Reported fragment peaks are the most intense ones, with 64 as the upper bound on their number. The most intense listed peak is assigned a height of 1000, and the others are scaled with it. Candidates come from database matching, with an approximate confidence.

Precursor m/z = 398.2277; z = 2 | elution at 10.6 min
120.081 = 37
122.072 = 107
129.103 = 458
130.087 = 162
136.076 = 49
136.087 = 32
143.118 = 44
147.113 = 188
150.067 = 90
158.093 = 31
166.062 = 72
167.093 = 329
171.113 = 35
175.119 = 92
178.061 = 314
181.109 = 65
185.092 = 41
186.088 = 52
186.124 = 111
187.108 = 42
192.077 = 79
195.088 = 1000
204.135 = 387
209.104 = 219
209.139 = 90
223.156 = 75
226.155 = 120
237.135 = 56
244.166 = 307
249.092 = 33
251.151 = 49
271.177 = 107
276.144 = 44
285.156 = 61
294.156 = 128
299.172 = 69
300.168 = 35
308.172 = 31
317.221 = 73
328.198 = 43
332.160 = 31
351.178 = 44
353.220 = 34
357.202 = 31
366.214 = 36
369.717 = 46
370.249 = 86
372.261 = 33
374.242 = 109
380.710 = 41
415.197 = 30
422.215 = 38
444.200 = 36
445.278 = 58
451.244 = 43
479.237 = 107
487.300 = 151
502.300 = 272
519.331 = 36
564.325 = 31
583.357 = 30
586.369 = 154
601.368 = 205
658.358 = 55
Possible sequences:
1. GHVGAGLGK | 99%
Mods: none; Elemental formula: C34H58N12O10; Intensity explained: 60%; Backbone bonds with an ion: 8 of 8; Measured neutral mass: 794.441 Da; Residues the ladder does not order: none
Peak labels:
- 129.103: y1-H2O
- 130.087: y1-NH3
- 143.118: int(GL-CO)
- 147.113: y1
- 167.093: a2
- 171.113: int(GL)
- 186.088: int(GAG)
- 186.124: y2-H2O
- 187.108: y2-NH3
- 195.088: b2
- 204.135: y2
- 209.139: int(HV-CO)
- 237.135: int(HV)
- 276.144: b3-H2O
- 285.156: int(VGAG)
- 294.156: b3
- 299.172: int(GAGL)
- 317.221: y3
- 351.178: b4
- 369.717: y8²⁺
- 374.242: y4
- 422.215: b5
- 445.278: y5
- 451.244: a6
- 479.237: b6
- 502.300: y6
- 601.368: y7

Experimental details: Sample from Moorella thermoacetica ATCC 39073. Sample details: strain: ATCC 39073. Protease: trypsin. Fragmentation was carried out by HCD, with Orbitrap Fusion Lumos as the instrument.